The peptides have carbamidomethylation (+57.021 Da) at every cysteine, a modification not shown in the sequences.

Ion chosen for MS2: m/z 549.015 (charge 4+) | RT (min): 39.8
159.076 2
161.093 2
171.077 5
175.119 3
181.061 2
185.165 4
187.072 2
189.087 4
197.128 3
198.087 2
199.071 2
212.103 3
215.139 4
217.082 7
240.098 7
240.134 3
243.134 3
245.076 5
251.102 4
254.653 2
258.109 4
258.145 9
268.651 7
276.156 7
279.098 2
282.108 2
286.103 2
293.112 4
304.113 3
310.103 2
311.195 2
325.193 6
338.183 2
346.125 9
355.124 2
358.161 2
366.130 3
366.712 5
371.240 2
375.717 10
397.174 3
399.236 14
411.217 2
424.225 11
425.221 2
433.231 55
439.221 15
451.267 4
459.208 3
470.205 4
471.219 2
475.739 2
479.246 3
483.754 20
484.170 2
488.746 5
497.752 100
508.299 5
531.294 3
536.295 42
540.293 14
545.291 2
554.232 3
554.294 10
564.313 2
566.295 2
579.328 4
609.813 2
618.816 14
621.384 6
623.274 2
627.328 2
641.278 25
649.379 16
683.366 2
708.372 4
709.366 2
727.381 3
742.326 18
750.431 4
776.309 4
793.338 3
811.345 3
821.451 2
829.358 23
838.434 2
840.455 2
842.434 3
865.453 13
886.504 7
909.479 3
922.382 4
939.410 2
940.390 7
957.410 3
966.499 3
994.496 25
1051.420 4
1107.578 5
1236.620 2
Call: RIEHITDEIEQSTSDYEK
Certainty: secure
Lower-ranked matches: -
Mods: none
Molecular formula: C92H145N25O37
Calculated mass: 2192.0233 Da
Intensity explained: 79%
Cleavages seen: 13 of 17
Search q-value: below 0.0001
Residues whose order the peaks leave open: R1-E3, S14-D15, E17-K18
Fragment annotation:
276.156  y2
439.221  y3
641.278  y5
742.326  y6
829.358  y7
957.410  y8
399.236  b3
536.295  b4
268.651  b4++
649.379  b5
325.193  b5++
750.431  b6
375.717  b6++
865.453  b7
433.231  b7++
994.496  b8
497.752  b8++
1107.578  b9
554.294  b9++
1236.620  b10
618.816  b10++
258.145  y2-H2O
623.274  y5-H2O
811.345  y7-H2O
939.410  y8-H2O
940.390  y8-NH3
470.205  y8-H2O++
366.712  b6-H2O++
424.225  b7-H2O++
488.746  b8-H2O++
545.291  b9-H2O++
609.813  b10-H2O++
371.240  a3
508.299  a4
621.384  a5
966.499  a8
161.093  ST-CO internal
171.077  ST-H2O internal
189.087  ST internal
197.128  IT-H2O internal
199.071  TD-H2O internal
215.139  IT internal
217.082  TD internal
240.098  EQ-H2O internal
243.134  IE internal
245.076  DE internal
251.102  DY-CO internal
258.109  EQ internal
279.098  DY internal
286.103  TSD-H2O internal
293.112  YE internal
304.113  TSD internal
346.125  TDE internal
358.161  DEI internal
366.130  SDY internal
459.208  ITDE internal

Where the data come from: Cleavage enzyme: trypsin. Fragmentation method: HCD.